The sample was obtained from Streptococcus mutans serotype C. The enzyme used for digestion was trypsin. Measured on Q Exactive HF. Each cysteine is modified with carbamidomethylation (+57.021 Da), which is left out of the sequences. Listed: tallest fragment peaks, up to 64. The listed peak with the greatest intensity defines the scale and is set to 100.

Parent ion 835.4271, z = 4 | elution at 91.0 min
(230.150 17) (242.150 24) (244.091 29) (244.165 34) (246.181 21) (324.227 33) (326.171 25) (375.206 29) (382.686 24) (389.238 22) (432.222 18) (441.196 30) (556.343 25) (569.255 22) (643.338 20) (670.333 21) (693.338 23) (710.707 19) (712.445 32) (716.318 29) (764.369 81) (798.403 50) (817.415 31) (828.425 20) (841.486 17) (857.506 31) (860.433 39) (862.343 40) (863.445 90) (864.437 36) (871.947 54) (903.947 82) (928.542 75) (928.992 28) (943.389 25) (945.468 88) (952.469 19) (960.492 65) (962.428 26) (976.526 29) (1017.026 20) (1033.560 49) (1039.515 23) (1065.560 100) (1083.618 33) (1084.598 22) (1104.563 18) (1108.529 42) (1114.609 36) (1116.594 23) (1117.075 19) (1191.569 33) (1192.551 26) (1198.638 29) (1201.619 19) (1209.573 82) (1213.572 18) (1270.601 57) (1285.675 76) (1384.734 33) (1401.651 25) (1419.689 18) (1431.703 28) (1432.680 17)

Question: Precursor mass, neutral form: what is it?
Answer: Subtract 1.00728 from the m/z and multiply the result by 4: 3337.679 Da.

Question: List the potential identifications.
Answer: KTPEVDQFYTPLLSSTM(+15.99)VSDELERPNVVK, confident, 99%

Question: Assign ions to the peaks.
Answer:
| m/z | ion |
|---|---|
| 246.181 | y2 |
| 556.343 | y5 |
| 712.445 | y6 |
| 841.486 | y7 |
| 1083.618 | y9 |
| 1198.638 | y10 |
| 1285.675 | y11 |
| 643.338 | y11++ |
| 1384.734 | y12 |
| 860.433 | y15++ |
| 903.947 | y16++ |
| 960.492 | y17++ |
| 1017.026 | y18++ |
| 1065.560 | y19++ |
| 710.707 | y19+++ |
| 230.150 | b2 |
| 670.333 | b6 |
| 798.403 | b7 |
| 945.468 | b8 |
| 1108.529 | b9 |
| 1209.573 | b10 |
| 871.947 | y16-CH4SO++ |
| 1033.560 | y19-CH4SO++ |
| 1191.569 | b10-H2O |
| 1192.551 | b10-NH3 |
| 1431.703 | b25-H2O++ |
| 244.091 | int(DQ) |
| 324.227 | int(PLL) |
| 326.171 | int(PEV) |
| 441.196 | int(PEVD) |
| 569.255 | int(PEVDQ) |
Probably mixed in: NHELAQAVIQMGSSSDYTVVMPK (3+, m/z 835.74): y2 244.165, y3 375.206, b7 764.369, b9 976.526, y9 1039.515, y11 1213.572, y12 1270.601